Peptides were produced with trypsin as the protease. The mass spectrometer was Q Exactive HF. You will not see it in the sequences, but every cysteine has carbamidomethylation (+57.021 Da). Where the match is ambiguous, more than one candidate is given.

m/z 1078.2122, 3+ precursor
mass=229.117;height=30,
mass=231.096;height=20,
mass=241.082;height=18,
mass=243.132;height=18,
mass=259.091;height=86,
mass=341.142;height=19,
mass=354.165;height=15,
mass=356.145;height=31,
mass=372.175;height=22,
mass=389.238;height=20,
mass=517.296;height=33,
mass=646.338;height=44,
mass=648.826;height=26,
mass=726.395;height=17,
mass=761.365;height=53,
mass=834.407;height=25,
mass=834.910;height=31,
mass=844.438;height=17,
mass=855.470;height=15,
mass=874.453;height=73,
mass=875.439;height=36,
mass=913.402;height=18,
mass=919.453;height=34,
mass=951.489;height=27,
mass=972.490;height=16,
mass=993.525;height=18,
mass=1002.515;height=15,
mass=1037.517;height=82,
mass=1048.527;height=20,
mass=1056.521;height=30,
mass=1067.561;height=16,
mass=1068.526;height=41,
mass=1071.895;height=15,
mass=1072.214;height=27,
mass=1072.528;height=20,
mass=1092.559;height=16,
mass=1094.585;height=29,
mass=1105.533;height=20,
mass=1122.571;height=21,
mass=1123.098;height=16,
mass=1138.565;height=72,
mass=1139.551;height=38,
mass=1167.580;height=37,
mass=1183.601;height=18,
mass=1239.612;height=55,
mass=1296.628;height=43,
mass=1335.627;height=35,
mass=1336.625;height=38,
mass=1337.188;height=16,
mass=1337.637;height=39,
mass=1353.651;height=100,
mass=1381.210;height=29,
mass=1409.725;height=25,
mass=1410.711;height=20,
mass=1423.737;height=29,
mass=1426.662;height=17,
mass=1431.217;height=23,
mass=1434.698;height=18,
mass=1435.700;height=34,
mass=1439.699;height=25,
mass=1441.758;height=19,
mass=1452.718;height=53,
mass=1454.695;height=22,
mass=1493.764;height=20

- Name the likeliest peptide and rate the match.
  EELPEEWKLDGLVELVNTTYLDEGALEK, probability 99%

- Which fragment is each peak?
  229.117 [int(LD)], 231.096 [a2+], 241.082 [b2-H2O+], 243.132 [int(EL)], 259.091 [b2+], 354.165 [b3-H2O+], 356.145 [int(PEE)], 372.175 [b3+], 389.238 [y3+], 517.296 [y5+], 646.338 [y6+], 761.365 [y7+], 834.407 [b14++], 834.910 [b14++ iso1], 874.453 [y8+], 1037.517 [y9+], 1072.528 [precursor-NH3+++], 1138.565 [y10+], 1239.612 [y11+], 1335.627 [y12-H2O+], 1336.625 [y12-NH3+], 1337.637 [y12-NH3+ iso1], 1353.651 [y12+], 1431.217 [y25++], 1434.698 [y13-H2O+], 1435.700 [y13-NH3+], 1439.699 [b12+], 1452.718 [y13+]

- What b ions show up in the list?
  b2, b3, b12 and b14.

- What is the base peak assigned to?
  For m/z 1353.651, the assignment is y12+: the last 12 residues (NTTYLDEGALEK), charge 1+.

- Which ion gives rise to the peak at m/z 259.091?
  m/z 259.091: b2+, the first 2 residues (EE), charge 1+.

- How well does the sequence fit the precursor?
  The computed m/z is 1078.2098; the error is therefore +2.3 ppm.